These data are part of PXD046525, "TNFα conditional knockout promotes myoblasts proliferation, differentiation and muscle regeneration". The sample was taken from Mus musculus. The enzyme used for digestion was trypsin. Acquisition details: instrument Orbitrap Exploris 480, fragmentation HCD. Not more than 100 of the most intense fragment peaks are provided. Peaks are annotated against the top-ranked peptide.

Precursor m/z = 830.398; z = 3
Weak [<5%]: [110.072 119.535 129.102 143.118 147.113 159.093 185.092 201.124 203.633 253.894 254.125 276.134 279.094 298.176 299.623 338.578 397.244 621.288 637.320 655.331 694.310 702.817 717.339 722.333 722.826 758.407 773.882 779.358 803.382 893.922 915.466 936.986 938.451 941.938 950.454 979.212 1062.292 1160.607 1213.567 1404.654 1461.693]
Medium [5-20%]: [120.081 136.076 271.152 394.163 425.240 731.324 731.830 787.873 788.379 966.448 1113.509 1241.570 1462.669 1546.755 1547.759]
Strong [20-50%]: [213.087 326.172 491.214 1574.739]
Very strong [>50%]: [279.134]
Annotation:
mz,ion
279.134,y2 +PY
394.163,y3 +D
491.214,y4 +P
271.152,b2 +NR
803.382,b8
966.448,b9 +Y
1113.509,b10 +F
1241.570,b11 +Q
621.288,b11++
1404.654,b12 +Y
702.817,b12++
731.324,b13++ +G
1574.739,b14 +L
787.873,b14++
893.922,b16++ +PD
950.454,b17++ +L
254.125,b2-NH3
694.310,b12-NH3++
722.333,b13-H2O++
722.826,b13-NH3++
779.358,b14-NH3++
941.938,b17-NH3++
938.451,a9
185.092,PD-CO internal
213.087,PD internal
276.134,FQ internal
326.172,LPD internal
425.240,PDLV internal
637.320,PDLVPD internal
120.081,imm. F
136.076,imm. Y
731.830,b13++ isotope
788.379,b14++ isotope
Top candidate: NRPGYGTGYFQYGLPDLVPDPY, 99%
Formula: C117H161N27O34; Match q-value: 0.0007; Protein match: Protein-lysine 6-oxidase (Lox, P28301); Protein positions: 193-214; Neutral mass: 2488.172 Da; Termini: one end was not made by the enzyme; Order taken from the database: N1-R2, P3-G8, P15-D16, P21-Y22